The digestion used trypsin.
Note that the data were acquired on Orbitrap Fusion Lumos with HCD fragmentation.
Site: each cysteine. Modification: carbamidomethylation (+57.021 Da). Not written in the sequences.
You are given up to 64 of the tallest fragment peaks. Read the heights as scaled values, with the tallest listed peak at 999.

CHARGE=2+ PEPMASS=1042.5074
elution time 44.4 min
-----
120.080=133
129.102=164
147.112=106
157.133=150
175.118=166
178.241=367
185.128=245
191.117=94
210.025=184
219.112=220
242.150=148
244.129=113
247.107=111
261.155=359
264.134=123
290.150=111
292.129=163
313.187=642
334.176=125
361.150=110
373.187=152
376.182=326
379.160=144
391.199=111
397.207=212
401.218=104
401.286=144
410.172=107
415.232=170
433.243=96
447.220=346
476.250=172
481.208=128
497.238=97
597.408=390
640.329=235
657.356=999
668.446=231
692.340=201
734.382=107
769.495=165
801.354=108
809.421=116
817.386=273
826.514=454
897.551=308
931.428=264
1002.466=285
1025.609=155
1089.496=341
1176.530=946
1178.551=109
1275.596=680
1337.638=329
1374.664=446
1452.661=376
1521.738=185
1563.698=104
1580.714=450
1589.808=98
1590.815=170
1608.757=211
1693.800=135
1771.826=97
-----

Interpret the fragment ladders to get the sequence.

Neutral mass 2083.000 Da (precursor m/z 1042.5074, 2+).

y-ion ladder, read starting at the C-terminus, from H2O plus a proton (19.018):
y1 147.112: +128.094 = K
y2 261.155: +114.043 = N
y3 376.182: +115.027 = D
y4 447.220: +71.038 = A
y6 657.356: +210.136 = a gap that fits L/I + P (order open)
y7 817.386: +160.030 = C(+57.02)
y8 931.428: +114.042 = N
y9 1002.466: +71.038 = A
y10 1089.496: +87.030 = S
y11 1176.530: +87.034 = S
y12 1275.596: +99.066 = V
y13 1374.664: +99.068 = V
y14 1521.738: +147.074 = F
y15 1608.757: +87.019 = S
y16 1771.826: +163.069 = Y
What is left from the last y ion to MH+: 312.18 = a stretch that the mass alone does not identify

b series (read from the N-terminus; start 1.007, a proton):
b2 185.128: +184.121 = a gap that fits A + L/I (order open)
b3 313.187: +128.059 = Q
b4 476.250: +163.063 = Y
b(n) 809.421: +333.171 = a stretch that the mass alone does not identify

Result: {184.121}QYSFVVSSANC{210.136}ADNK, incomplete where a mass is shown.

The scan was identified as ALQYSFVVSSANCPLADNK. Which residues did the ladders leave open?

AL accounts for the 184.121 gap (calc. 184.121).
PL accounts for the 210.136 gap (calc. 210.137).
Whole peptide: calculated 2083.004 Da, measured 2083.000.

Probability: 99%
Peak annotations: 657.356 (y6), 1176.530 (y11), 1275.596 (y12), 313.187 (b3), 1374.664 (y13), 261.155 (y2), 447.220 (y4), 1089.496 (y10), 376.182 (y3), 1002.466 (y9), 817.386 (y7), 931.428 (y8), 185.128 (b2), 640.329 (y6-NH3), 397.207 (PLAD internal), 1608.757 (y15), 692.340 (b6-H2O), 1521.738 (y14), 476.250 (b4), 129.102 (y1-H2O), 292.129 (QY internal), 157.133 (a2), 242.150 (LQ internal), 379.160 (QYS internal), 120.080 (immonium F), 334.176 (SFV internal), 264.134 (QY-CO internal), 809.421 (b7), 244.129 (y2-NH3), 361.150 (QYS-H2O internal), 147.112 (y1), 497.238 (YSFV internal), 1771.826 (y16), 433.243 (SFVV internal)